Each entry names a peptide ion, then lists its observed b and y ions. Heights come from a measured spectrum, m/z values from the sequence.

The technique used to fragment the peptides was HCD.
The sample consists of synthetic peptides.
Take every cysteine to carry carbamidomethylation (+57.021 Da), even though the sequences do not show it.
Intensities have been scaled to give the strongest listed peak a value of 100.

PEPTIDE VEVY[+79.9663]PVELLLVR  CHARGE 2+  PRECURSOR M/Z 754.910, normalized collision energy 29
175.119=9 y1
229.118=38 b2
274.187=2 y2
328.187=15 b3
387.271=7 y3
469.805=13 y8 2+
500.355=7 y4
571.216=18 b4
591.320=8 y9 2+
613.440=9 y5
640.854=30 y10 2+
742.482=12 y6
841.551=5 y7
938.603=100 y8
1181.633=31 y9
1280.701=14 y10

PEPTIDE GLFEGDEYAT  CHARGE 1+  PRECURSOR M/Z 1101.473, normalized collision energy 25
318.181=22 b3
354.166=8 y3
447.224=20 b4
504.245=9 b5
619.272=35 b6
655.257=15 y6
748.315=84 b7
784.300=17 y7
911.378=100 b8
931.368=32 y8
982.415=82 b9

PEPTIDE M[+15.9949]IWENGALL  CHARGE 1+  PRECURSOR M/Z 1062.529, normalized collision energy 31
261.127=100 b2
447.206=92 b3
576.249=25 b4
747.313=27 b6
818.350=28 b7

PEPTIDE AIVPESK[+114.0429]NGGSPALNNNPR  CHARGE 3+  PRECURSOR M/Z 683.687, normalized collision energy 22
185.128=23 b2
272.172=2 y2
284.197=13 b3
448.241=18 y8 2+
491.757=1 y9 2+
500.258=2 y4
614.300=6 y5
626.320=1 b12 2+
661.839=1 b13 2+
726.869=1 y13 2+
727.385=4 y6
770.385=3 y14 2+
798.422=2 y7
834.906=1 y15 2+
883.432=100 y16 2+
895.474=8 y8
932.967=12 y17 2+
1154.580=3 b11

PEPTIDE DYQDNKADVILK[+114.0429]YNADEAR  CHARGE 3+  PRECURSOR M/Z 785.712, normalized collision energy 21
175.119=8 y1
246.156=13 y2
375.199=10 y3
407.156=8 b3
490.226=15 y4
525.230=10 b9 2+
540.757=35 y8 2+
561.263=23 y5
581.772=8 b10 2+
597.299=46 y9 2+
638.314=13 b11 2+
653.841=10 y10 2+
675.306=49 y6
759.383=30 b12 2+
838.369=100 y7
840.915=10 b13 2+
950.385=12 b8
974.990=13 y16 2+
1049.453=54 b9
1080.507=35 y8
1162.537=43 b10
1193.591=21 y9
1275.622=25 b11

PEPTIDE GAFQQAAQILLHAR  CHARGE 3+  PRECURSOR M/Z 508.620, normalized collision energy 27
129.066=17 b2
175.119=5 y1
192.111=3 y3 2+
246.156=11 y2
248.653=4 y4 2+
276.134=75 b3
305.195=8 y5 2+
361.737=8 y6 2+
383.215=32 y3
404.193=15 b4
425.767=11 y7 2+
461.285=37 y8 2+
496.299=44 y4
496.804=77 y9 2+
532.251=5 b5
560.833=100 y10 2+
603.289=3 b6
609.383=39 y5
624.862=41 y11 2+
674.326=4 b7
698.396=33 y12 2+
722.467=18 y6
802.384=3 b8
850.526=9 y7
915.468=2 b9
921.563=8 y8
992.600=6 y9
1120.659=3 y10

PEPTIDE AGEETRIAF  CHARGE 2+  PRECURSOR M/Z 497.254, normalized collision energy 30
129.066=53 b2
166.086=93 y1
237.123=38 y2
258.108=37 b3
322.654=21 b6 2+
379.196=11 b7 2+
387.151=5 b4
414.714=9 b8 2+
506.309=21 y4
607.356=79 y5
644.300=44 b6
736.399=100 y6
757.384=45 b7
828.421=56 b8
865.441=35 y7
922.463=54 y8

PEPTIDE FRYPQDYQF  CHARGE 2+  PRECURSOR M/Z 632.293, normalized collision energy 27
166.086=27 y1
294.145=15 y2
304.177=16 b2
346.679=4 b5 2+
404.193=26 b6 2+
457.208=2 y3
467.240=16 b3
485.725=27 b7 2+
549.754=17 b8 2+
564.293=2 b4
692.352=35 b5
797.346=5 y6
807.378=100 b6
960.410=6 y7
970.442=67 b7
1098.500=35 b8
1116.511=1 y8

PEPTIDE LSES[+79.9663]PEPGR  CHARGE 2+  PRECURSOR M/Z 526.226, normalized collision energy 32
175.119=15 y1
201.123=30 b2
232.140=4 y2
278.148=11 y5 2+
329.193=84 y3
426.168=3 y7 2+
458.236=12 y4
469.684=9 y8 2+
555.289=100 y5
722.287=18 y6
851.329=9 y7
938.362=26 y8

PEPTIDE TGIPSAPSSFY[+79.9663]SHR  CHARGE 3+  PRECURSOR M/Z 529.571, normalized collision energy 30
159.076=14 b2
175.119=9 y1
272.160=11 b3
312.178=2 y2
321.623=1 y4 2+
395.158=5 y5 2+
399.210=7 y3
438.674=4 y6 2+
482.190=3 y7 2+
530.716=88 y8 2+
566.235=37 y9 2+
609.751=15 y10 2+
642.240=14 y4
658.277=100 y11 2+
789.308=11 y5
876.340=16 y6
963.372=15 y7
1060.425=64 y8
1131.462=6 y9
1218.494=10 y10